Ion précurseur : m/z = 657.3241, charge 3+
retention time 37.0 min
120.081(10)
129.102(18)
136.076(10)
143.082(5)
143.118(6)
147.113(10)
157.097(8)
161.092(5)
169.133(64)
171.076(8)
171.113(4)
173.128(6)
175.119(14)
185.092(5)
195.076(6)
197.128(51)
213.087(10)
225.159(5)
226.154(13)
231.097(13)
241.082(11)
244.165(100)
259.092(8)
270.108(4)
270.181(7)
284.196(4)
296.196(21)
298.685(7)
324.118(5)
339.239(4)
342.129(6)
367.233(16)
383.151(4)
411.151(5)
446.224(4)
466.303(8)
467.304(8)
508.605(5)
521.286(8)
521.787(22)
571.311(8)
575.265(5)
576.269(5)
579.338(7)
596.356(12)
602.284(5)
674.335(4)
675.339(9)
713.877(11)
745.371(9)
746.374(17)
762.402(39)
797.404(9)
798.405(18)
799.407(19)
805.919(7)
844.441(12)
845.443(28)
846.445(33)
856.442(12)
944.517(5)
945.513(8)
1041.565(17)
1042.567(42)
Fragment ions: y1 = 175.119, y5 = 596.356, y5^2 = 298.685, y10^2 = 571.311, y13^2 = 713.877, y14^2 = 762.402, y15^2 = 805.919, y16^2 = 856.442, b2 = 259.092, y5-17 = 579.338, y15-17^2 = 797.404, b2-18 = 241.082, b3-18 = 342.129, a2 = 231.097
Sequence: EETSPDGIMTEALPPARR
P(correct): 0.90
Modifications: none; Chemical formula: C82H136N24O30S; Theoretical neutral mass: 1968.9575 Da; Precursor mass error: -3.6 ppm; Explained intensity: 19%; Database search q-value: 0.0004; Protein: NADH dehydrogenase [ubiquinone] 1 beta subcomplex subunit 9 (Ndufb9, Q9CQJ8); Position in protein: 142-159; Termini: one end was not made by the enzyme; Order not shown by the fragments: D6-I8, M9-L13, P14-R17

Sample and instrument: The sample originates from Mus musculus. Kidney mitochondrial membranes (20 µg) digested with trypsin in 0.5% deoxycholate for 48 h; deoxycholate removed by ethyl acetate extraction; nano C18 reverse-phase LC, 84 min gradient; Q Exactive Plus, HCD top-10 DDA, label-free. Sample details: material: kidney mitochondrial membranes; genotype: Ndufs4 knockout (-/-); health: Leigh syndrome model; time: age 4-5 weeks. The proteins were cleaved with trypsin. The experiment used HCD for fragmentation.